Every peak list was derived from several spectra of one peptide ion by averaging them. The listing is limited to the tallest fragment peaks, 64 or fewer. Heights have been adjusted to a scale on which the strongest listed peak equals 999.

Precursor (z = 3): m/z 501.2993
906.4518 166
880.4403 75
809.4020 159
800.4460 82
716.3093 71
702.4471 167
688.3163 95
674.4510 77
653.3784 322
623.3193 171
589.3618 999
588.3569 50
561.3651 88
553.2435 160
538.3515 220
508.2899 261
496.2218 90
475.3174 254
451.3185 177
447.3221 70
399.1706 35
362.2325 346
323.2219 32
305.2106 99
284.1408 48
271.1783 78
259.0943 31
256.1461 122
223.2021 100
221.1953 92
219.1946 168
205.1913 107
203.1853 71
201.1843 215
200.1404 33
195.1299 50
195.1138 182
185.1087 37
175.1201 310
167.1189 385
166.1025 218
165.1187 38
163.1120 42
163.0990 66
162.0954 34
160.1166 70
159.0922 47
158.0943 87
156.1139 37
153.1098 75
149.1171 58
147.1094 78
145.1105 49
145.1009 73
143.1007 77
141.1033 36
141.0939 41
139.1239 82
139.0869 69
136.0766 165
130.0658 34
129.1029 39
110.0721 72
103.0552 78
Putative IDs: {"[iTRAQ8plex]-GLNIFN[Deamidated]SK[iTRAQ8plex]": "99%"}
Elemental formula: C54[13C]14H112N16[15N]2O19 | Cleavages seen: 7 of 7 | Protein's organism: Escherichia coli | Residues whose order the peaks leave open: none
What each peak is: intact tag = 305.2106; b1 = 362.2325; a2 = 447.3221; y1 = 451.3185; b2 = 475.3174; y2 = 538.3515; a3 = 561.3651; b3 = 589.3618; y3 = 653.3784; a4 = 674.4510; b4 = 702.4471; y4 = 800.4460

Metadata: Organism of origin: Escherichia coli. Which fragmentation method? HCD.